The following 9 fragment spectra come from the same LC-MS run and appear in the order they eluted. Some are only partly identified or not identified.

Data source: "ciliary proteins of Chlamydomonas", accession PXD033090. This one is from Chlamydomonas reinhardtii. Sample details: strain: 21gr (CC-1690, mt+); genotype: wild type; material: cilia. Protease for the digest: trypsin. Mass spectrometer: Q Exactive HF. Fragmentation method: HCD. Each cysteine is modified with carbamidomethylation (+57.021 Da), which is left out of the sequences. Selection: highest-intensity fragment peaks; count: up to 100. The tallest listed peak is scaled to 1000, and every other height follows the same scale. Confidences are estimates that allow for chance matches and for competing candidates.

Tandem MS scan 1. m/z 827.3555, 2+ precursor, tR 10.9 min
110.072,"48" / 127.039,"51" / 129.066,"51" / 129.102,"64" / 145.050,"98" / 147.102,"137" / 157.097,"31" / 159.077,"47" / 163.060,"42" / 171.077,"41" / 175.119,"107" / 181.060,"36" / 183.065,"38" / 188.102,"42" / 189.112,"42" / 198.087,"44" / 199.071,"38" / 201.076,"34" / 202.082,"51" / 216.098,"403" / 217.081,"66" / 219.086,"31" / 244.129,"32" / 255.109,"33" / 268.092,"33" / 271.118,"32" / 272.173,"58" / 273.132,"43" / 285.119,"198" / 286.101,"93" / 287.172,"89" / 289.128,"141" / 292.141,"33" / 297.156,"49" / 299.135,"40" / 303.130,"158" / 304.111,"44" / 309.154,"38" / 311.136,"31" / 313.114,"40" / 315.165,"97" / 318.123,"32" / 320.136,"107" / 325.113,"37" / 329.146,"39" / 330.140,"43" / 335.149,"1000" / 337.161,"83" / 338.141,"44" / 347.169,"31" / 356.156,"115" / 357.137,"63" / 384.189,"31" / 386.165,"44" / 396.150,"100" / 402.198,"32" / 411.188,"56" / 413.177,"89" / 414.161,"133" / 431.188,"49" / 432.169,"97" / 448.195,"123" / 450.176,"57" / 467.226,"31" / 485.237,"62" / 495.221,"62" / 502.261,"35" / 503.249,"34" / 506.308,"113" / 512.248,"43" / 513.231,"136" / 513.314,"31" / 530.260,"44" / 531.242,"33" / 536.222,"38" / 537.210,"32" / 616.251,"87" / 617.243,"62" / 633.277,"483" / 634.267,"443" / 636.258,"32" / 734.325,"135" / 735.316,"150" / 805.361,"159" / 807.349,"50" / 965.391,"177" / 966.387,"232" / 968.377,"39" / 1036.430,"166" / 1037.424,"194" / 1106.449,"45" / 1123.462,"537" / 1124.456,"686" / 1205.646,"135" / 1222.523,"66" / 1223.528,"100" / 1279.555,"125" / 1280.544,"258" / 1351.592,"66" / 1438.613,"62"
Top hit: TNSAGVSACATPSN[Deamidated]CR
Confidence: very strong
Residues the ladder does not order: T1-N2, C9-A10
Peaks accounted for: 335.15: y2, 1124.46: y10, 634.27: y5, 216.10: b2, 1280.54: y12, 966.39: y8, 285.12: b3-18, 1037.42: y9, 303.13: b3, 735.32: y6, 513.23: b6-17, 414.16: b5-17, 356.16: b4-18, 175.12: y1, 1223.53: y11, 315.17: int SAGV, 432.17: y3-18, 286.10: b3-17, 413.18: b5-18, 616.25: y5-18, 1351.59: y13, 129.10: int GV-28, 357.14: b4-17, 617.24: y5-17, 1438.61: y14, 450.18: y3, 202.08: int NS, 129.07: int AG, 431.19: b5, 159.08: int SA, 1106.45: y10-18, 198.09: b2-18, 530.26: b6, 330.14: int NSAG, 512.25: b6-18, 188.10: a2, 199.07: b2-17, 502.26: a6, 537.21: y4, 318.12: y2-17, 244.13: int GVS, 157.10: int GV

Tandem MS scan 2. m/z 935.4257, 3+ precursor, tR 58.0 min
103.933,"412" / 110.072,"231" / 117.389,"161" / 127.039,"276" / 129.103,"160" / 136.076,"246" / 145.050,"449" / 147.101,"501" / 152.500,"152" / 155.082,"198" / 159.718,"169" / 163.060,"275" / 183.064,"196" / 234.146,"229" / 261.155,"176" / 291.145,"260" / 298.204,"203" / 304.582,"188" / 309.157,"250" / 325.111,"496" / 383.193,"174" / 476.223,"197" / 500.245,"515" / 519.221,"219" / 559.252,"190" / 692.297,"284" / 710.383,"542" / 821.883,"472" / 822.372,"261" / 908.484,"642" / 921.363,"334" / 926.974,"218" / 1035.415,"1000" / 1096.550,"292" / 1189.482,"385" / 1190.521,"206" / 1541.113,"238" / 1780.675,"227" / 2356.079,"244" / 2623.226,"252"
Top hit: RFGDTDNDNPGPGSYNSTPTPLHESK via the M+1 peak
Confidence: strong
Residues the ladder does not order: R1-D4, T5-D6, N7-D8, P10-G11, P12-N16, S17-T18, P19-T20, P21-L22, H23-E24, S25-K26
Peaks accounted for: 1035.42: b9, 908.48: y8, 710.38: y6, 500.25: y4, 1189.48: b11, 921.36: b8, 1096.55: y10, 692.30: b6, 309.16: int PGPG, 136.08: immonium Y, 110.07: immonium H, 234.15: y2, 519.22: int PGSYN, 155.08: int PG, 476.22: b4, 559.25: b5-18, 129.10: y1-18

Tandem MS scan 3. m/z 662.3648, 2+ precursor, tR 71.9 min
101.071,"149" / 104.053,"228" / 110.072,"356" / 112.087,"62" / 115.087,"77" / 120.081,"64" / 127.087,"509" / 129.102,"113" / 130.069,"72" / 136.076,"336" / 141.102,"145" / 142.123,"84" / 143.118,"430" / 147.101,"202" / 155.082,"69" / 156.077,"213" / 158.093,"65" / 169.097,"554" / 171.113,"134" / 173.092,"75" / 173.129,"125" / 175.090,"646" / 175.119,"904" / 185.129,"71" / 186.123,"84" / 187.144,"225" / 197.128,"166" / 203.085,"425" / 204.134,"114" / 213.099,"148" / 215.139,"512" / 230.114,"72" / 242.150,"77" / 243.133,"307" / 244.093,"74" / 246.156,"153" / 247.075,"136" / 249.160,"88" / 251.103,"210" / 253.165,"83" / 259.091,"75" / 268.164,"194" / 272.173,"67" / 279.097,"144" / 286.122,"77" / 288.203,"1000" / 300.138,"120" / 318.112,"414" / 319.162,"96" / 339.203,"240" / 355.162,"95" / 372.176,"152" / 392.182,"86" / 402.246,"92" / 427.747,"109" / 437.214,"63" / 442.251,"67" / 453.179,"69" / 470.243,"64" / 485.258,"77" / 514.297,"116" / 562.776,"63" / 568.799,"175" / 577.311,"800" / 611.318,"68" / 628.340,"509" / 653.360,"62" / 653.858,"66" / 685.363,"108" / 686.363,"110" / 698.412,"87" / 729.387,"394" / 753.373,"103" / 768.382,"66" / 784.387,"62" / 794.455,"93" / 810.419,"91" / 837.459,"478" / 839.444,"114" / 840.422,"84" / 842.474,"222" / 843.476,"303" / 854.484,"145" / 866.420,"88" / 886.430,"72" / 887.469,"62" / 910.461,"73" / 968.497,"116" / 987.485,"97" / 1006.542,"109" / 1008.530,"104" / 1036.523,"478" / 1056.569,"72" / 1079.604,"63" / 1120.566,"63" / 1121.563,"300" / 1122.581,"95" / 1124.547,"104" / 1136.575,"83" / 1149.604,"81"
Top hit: GLPAMPSRPELR
Confidence: very strong
Specificity: one end was not made by the enzyme; Residues the ladder does not order: G1-L2, P6-R8, P9-E10
Peaks accounted for: 288.20: y2, 175.12: y1, 577.31: y10(2+), 1036.52: b10, 837.46: y7-17, 143.12: a2, 339.20: b4, 104.05: immonium M, 268.16: b3, 568.80: y10-17(2+), 854.48: y7, 171.11: b2, 300.14: int PAM, 968.50: y8-17, 514.30: y4, 427.75: y7(2+), 1008.53: a10, 810.42: b8, 1136.58: y10-17, 1149.60: b11, 1056.57: y9, 442.25: a5, 653.86: precursor-17(2+), 158.09: y1-17, 470.24: b5, 112.09: immonium R-17, 653.36: precursor-18(2+)

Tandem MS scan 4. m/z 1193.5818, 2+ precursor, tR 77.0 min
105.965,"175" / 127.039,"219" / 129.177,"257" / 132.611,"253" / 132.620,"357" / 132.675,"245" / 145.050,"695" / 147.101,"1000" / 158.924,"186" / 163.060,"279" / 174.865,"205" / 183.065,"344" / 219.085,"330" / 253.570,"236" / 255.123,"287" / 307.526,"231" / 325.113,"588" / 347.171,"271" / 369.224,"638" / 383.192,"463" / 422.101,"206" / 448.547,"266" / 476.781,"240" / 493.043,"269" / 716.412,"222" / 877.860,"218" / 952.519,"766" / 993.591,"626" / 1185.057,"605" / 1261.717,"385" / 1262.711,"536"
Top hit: SVANACNYGNEPDAGQVLRPPR via the M+1 peak
Confidence: weak
Peaks accounted for: 369.22: y3, 993.59: y9

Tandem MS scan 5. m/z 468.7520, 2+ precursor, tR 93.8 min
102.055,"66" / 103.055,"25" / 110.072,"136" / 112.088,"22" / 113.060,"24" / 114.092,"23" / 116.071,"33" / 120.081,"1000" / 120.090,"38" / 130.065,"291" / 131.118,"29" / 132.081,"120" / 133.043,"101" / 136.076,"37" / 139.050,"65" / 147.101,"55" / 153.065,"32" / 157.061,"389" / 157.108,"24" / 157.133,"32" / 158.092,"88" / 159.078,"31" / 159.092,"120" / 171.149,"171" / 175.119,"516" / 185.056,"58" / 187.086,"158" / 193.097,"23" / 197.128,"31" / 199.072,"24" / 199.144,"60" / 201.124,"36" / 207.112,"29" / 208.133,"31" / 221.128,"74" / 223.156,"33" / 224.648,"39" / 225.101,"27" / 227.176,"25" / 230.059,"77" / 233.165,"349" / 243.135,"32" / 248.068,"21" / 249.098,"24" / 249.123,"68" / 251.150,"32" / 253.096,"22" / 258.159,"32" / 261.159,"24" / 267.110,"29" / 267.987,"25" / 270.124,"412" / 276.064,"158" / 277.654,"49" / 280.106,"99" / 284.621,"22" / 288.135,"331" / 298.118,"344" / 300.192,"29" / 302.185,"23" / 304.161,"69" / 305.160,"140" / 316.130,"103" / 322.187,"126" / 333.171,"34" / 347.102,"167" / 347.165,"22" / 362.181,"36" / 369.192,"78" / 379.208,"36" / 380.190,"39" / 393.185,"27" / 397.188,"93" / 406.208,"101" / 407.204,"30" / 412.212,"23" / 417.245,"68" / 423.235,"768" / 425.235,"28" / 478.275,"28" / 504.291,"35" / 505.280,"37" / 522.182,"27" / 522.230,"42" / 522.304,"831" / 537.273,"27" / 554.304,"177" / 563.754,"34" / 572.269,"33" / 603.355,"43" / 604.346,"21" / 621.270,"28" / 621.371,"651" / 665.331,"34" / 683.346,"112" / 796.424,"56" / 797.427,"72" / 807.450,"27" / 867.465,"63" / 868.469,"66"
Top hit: EWVVTFR
Confidence: very strong
Residues the ladder does not order: none
Peaks accounted for: 120.08: immonium F, 522.30: y4, 423.24: y3, 621.37: y5, 175.12: y1, 298.12: b2-18, 288.14: a2, 171.15: int VV-28, 305.16: y2-17, 322.19: y2, 159.09: immonium W, 316.13: b2, 406.21: y3-17, 397.19: b3-18, 158.09: y1-17, 221.13: int TF-28, 249.12: int TF, 102.06: a1, 199.14: int VV, 603.36: y5-18, 505.28: y4-17, 201.12: int VT, 504.29: y4-18, 300.19: int VVT, 807.45: y6, 157.11: y1-18, 302.19: y5-18(2+), 112.09: immonium R-17, 604.35: y5-17

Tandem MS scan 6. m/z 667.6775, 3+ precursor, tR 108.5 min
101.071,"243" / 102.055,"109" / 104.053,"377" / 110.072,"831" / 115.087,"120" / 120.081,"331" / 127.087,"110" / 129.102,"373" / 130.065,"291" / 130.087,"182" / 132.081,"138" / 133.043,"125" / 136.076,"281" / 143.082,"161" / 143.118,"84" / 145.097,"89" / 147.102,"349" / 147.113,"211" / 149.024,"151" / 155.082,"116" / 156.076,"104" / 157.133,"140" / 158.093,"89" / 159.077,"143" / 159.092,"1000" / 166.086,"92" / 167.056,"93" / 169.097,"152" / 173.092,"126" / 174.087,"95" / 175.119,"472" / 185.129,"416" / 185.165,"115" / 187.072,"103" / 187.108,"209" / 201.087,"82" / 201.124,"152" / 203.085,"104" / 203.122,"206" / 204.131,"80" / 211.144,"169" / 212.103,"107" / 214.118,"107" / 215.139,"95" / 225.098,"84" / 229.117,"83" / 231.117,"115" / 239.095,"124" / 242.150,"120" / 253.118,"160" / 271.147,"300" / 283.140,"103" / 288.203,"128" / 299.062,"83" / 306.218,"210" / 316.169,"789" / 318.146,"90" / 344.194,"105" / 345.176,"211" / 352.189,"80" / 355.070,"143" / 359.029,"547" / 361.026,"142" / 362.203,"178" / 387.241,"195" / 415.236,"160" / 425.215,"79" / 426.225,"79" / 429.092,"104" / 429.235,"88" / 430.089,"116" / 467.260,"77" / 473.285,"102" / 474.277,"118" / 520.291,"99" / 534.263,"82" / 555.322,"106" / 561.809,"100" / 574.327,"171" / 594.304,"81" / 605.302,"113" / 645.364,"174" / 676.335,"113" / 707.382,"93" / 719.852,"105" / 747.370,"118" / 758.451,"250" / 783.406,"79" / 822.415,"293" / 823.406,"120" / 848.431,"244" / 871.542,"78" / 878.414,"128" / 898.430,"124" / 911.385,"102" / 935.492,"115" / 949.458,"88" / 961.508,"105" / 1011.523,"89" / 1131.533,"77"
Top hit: HVLLFQNAQAMAAAASNSR via the M+1 peak
Confidence: moderate
Peaks accounted for: 110.07: immonium H, 175.12: y1, 104.05: immonium M, 120.08: immonium F, 101.07: immonium Q, 878.41: y9, 747.37: y8, 676.34: y7, 605.30: y6, 561.81: b10(2+), 158.09: y1-17, 949.46: y10, 534.26: y5, 1131.53: y12-17

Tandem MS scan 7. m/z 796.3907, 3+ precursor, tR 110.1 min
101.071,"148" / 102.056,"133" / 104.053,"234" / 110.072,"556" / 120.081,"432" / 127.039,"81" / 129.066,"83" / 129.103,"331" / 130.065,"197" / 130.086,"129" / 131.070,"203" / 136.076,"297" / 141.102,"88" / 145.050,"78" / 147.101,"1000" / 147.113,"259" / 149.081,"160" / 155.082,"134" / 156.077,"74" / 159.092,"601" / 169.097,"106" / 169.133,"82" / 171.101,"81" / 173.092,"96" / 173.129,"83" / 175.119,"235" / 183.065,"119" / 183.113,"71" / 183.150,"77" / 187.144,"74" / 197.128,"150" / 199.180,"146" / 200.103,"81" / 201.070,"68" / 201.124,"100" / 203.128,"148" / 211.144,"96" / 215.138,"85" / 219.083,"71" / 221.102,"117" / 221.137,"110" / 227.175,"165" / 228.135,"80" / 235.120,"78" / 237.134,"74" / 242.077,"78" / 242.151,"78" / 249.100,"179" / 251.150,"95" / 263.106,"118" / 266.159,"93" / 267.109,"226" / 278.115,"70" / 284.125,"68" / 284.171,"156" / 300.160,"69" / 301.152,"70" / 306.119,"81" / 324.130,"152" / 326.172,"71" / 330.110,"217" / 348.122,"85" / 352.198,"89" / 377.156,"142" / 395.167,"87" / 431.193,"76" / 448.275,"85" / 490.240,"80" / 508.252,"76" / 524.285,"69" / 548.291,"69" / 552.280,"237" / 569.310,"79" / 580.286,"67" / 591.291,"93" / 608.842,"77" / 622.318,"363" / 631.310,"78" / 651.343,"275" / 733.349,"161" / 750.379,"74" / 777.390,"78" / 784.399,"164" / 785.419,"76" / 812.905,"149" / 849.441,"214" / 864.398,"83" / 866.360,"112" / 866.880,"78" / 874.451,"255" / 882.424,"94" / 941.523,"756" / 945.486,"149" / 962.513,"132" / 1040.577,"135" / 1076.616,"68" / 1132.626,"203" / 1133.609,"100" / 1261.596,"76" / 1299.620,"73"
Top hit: EHGALFETAADLWAPHAVADHK via the M+1 peak
Confidence: very strong
Residues the ladder does not order: E1-H2, F6-W13, H16-A17, V18-A19
Peaks accounted for: 159.09: immonium W, 110.07: immonium H, 120.08: immonium F, 129.10: y1-18, 147.11: y1, 874.45: y8, 552.28: y5-17, 267.11: b2, 249.10: b2-18, 284.17: y2, 324.13: b3, 945.49: y9, 377.16: b4-18, 102.06: a1, 130.09: y1-17, 266.16: y2-18, 591.29: int PHAVAD, 395.17: b4, 200.10: y3(2+), 306.12: b3-18, 490.24: b5-18, 569.31: y5, 777.39: y7, 242.15: int GAL, 508.25: b5

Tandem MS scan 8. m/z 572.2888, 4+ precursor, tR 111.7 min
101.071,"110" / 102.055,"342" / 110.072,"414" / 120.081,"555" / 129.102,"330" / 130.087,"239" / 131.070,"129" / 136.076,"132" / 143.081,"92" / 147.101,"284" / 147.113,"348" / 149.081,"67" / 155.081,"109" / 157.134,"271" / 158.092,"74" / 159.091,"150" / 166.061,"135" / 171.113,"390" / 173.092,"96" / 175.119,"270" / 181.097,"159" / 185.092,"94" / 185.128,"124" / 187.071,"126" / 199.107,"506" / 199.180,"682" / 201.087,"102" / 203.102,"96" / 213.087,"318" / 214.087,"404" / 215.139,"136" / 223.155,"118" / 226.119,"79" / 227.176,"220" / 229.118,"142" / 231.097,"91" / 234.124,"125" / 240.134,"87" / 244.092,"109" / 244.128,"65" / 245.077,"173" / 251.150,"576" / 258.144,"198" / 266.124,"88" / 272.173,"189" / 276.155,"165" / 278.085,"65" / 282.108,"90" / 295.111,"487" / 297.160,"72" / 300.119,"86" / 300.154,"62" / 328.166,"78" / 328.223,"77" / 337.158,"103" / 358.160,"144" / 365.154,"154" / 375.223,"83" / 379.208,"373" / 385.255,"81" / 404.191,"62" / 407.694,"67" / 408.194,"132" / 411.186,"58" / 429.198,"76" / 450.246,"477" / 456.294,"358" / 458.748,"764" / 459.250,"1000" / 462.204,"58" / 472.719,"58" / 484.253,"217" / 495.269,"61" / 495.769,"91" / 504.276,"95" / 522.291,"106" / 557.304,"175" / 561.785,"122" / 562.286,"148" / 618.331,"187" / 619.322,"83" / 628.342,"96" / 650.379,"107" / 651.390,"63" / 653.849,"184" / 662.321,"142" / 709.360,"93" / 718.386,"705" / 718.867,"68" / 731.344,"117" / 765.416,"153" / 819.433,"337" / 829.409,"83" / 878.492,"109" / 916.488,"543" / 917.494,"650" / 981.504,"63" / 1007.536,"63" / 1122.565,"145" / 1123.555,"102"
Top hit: LHQAPDSTEALDELDKFVEK via the M+1 peak
Confidence: very strong
Residues the ladder does not order: L1-H2, P5-D6, S7-E9
Peaks accounted for: 251.15: b2, 120.08: immonium F, 450.25: b4, 110.07: immonium H, 379.21: b3, 147.11: y1, 102.06: immonium E, 129.10: y1-18, 130.09: y1-17, 258.14: y2-18, 618.33: y10(2+), 653.85: y11(2+), 276.16: y2, 765.42: y6, 562.29: y9(2+) iso1, 1122.57: y9, 358.16: int LDE, 662.32: b6, 561.79: y9(2+), 223.16: a2, 731.34: b7-18, 101.07: immonium Q, 878.49: y7, 650.38: y5, 522.29: y4, 504.28: y8(2+), 709.36: y12-18(2+), 495.77: y8-17(2+), 282.11: int PDS-18, 300.12: int PDS, 375.22: y3, 429.20: int EALD, 1007.54: y8, 300.15: int ALD, 495.27: y8-18(2+)

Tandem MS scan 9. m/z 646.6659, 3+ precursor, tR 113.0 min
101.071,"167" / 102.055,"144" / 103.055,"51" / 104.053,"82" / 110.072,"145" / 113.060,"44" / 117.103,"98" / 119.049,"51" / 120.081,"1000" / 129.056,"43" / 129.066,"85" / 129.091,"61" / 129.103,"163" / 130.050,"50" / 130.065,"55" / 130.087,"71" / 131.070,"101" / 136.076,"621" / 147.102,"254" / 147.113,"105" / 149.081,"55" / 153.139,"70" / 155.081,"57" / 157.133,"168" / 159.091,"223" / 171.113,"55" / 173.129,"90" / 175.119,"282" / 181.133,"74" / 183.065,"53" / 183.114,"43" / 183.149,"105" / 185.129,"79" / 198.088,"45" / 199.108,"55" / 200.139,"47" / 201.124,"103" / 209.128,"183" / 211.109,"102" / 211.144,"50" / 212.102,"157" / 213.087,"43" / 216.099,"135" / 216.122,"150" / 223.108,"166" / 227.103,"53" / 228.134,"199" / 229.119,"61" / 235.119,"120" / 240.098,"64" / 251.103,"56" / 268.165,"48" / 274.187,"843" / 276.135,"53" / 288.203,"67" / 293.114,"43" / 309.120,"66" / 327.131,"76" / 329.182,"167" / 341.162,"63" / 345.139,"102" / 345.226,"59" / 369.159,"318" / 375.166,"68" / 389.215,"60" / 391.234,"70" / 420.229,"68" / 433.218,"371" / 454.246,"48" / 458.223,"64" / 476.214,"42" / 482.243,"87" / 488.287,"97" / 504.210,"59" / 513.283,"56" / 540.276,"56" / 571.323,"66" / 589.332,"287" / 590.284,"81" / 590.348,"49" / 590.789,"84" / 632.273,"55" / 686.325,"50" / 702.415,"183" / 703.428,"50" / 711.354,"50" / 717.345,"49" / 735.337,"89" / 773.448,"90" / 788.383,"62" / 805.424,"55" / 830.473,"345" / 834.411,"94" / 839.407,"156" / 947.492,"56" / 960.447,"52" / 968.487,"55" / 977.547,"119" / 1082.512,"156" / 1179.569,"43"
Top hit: VQTPNYEQFGALTVDVR via the M+1 peak
Confidence: very strong
Residues the ladder does not order: V1-Q2, P4-N5, Y6-Q8
Peaks accounted for: 120.08: immonium F, 274.19: y2, 136.08: immonium Y, 830.47: y8, 589.33: y5, 175.12: y1, 228.13: b2, 702.42: y6, 329.18: b3, 101.07: immonium Q, 102.06: immonium E, 977.55: y9, 211.11: b2-17, 488.29: y4, 773.45: y7, 375.17: int PNY, 571.32: y5-18, 389.22: y3, 504.21: int PNYE, 540.28: b5, 276.14: int FGA, 960.45: b8, 686.33: b6-17, 200.14: a2, 476.21: int TPNY